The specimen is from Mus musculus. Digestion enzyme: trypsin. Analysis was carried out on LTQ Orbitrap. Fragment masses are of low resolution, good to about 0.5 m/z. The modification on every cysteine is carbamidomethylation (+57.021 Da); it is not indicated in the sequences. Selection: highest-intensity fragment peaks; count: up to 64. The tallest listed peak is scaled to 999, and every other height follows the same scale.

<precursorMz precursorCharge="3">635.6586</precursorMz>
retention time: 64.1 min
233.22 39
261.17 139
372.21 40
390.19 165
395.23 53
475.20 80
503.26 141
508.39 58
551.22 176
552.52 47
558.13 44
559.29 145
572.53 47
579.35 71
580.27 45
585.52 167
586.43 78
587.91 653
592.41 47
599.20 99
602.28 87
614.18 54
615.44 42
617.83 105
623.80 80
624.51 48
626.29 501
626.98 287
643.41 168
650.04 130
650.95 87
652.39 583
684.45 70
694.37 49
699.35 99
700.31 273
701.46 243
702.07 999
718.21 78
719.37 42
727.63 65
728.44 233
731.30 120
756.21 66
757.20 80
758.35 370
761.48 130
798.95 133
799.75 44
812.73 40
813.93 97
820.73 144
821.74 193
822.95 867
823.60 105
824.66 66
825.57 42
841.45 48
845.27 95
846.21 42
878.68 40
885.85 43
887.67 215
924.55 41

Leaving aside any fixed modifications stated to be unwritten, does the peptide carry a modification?
Yes, it is modified: a heavy SILAC label on R17.

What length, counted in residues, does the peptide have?
It contains 17 residues.

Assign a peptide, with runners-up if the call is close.
MEEIVEGCTGALHILAR(+6.02)
Reliability: secure, 99%
Other contenders: none close

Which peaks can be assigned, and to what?
702.07 is y13^2, 822.95 is y15^2, 587.91 is y11^2, 652.39 is y12^2, 758.35 is y14^2, 728.44 is y6, 887.67 is y16^2, 643.41 is y12-H2O^2, 390.19 is b3, 559.29 is y10^2, 503.26 is b4, 261.17 is b2, 731.30 is b6, 813.93 is y15-H2O^2, 602.28 is b5, 615.44 is y5, 372.21 is b3-H2O, 233.22 is a2